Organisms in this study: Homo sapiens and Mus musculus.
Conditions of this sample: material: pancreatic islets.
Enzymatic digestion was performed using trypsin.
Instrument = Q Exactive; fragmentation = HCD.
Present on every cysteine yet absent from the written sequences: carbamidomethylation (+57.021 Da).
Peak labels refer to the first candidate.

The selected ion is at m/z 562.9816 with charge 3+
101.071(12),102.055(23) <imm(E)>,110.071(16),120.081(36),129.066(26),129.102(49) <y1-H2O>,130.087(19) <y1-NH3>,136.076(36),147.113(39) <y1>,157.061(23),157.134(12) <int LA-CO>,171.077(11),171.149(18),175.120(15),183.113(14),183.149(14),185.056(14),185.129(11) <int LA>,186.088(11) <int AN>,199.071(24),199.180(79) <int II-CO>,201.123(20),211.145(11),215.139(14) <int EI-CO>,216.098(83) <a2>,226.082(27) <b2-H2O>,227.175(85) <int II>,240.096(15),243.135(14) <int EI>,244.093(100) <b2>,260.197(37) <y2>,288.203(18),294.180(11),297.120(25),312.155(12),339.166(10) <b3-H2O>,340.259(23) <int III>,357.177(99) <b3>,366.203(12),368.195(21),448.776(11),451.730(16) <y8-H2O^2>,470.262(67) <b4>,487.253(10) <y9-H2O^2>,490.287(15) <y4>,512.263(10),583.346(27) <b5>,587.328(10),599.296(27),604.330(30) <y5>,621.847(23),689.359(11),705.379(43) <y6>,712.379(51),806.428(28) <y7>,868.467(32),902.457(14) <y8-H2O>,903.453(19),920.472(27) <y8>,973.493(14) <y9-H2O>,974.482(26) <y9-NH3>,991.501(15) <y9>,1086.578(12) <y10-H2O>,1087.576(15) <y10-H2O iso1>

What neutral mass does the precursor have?
1685.923 Da = 3 × (m/z − 1.00728).

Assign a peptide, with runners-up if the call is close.
NEIIILANTTNTELK
Estimated confidence: very strong, 99%
Alternative assignments: n/a

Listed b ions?
b2, b3, b4 and b5.

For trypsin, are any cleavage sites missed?
The peptide contains none.

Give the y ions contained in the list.
y1, y2, y4, y5, y6, y7, y8 and y9.